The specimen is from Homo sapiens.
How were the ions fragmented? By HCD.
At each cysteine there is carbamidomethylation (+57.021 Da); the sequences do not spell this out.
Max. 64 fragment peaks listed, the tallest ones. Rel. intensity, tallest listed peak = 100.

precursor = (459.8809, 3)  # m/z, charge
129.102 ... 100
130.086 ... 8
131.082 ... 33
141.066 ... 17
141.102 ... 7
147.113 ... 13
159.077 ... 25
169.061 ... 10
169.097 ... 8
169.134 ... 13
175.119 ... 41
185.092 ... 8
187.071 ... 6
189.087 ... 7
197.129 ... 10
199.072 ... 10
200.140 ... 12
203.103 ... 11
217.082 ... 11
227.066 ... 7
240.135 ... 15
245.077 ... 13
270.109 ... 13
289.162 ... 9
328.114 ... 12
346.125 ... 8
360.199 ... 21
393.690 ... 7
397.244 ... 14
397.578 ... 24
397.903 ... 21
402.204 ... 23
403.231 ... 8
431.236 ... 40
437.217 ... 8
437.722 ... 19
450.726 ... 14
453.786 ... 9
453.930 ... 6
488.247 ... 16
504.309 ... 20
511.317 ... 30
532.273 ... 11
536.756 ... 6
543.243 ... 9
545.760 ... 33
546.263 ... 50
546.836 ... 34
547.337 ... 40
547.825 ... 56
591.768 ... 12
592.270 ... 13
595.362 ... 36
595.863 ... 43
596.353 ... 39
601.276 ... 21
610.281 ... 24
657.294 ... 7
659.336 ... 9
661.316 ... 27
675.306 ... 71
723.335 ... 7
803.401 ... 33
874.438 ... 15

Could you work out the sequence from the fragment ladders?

Since the precursor at m/z 459.8809 has charge 3+, its neutral mass is 1376.621 Da.

Series: y; read from: C-terminus; start: water plus a proton (19.018):
y1 175.119: +156.101 = R
y2 289.162: +114.043 = N
y3 360.199: +71.037 = A
y4 431.236: +71.037 = A
y5 546.263: +115.027 = D
y6 675.306: +129.043 = E
y7 803.401: +128.095 = K
y8 874.438: +71.037 = A
How far from the last y ion to MH+? 503.19 = a stretch of undetermined residues

Partial sequence: [503.19 Da]AKEDAANR.

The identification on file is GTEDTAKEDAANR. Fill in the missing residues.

503.19 = GTEDT (calculated 503.186)
Total: 1376.617 Da calculated, 1376.621 Da from the precursor.

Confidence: 99%
Peak assignments: 175.119 y1; 289.162 y2; 360.199 y3; 431.236 y4; 546.263 y5; 675.306 y6; 803.401 y7; 402.204 y7^2+; 874.438 y8; 437.722 y8^2+; 488.247 y9^2+; 545.760 y10^2+; 610.281 y11^2+; 159.077 b2; 657.294 y6-H2O; 393.690 y7-NH3^2+; 536.756 y10-H2O^2+; 601.276 y11-H2O^2+; 141.066 b2-H2O; 270.109 b3-H2O; 131.082 a2; 187.071 internal DA; 189.087 internal DT-CO; 199.072 internal DT-H2O; 200.140 internal AK; 217.082 internal DT; 227.066 internal ED-H2O; 245.077 internal ED; 328.114 internal TED-H2O; 346.125 internal TED